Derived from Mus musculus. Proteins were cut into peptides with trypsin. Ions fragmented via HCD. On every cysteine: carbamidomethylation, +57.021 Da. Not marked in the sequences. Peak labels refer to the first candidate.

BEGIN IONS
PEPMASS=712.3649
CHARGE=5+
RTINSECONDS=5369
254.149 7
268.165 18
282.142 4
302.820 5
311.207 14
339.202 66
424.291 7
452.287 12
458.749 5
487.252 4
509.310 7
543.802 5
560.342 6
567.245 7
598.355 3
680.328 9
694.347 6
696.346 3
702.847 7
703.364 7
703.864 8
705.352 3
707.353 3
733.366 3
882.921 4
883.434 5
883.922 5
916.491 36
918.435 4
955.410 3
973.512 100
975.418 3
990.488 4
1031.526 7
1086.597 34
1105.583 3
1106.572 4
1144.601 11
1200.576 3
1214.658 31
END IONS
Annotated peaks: 567.245: y5; 680.328: y6 +I; 882.921: y17^2
Peptide matches: {"QSKPVTTPEEIAQVATISANGDKDIGNIISDAM(ox)K": "60%"}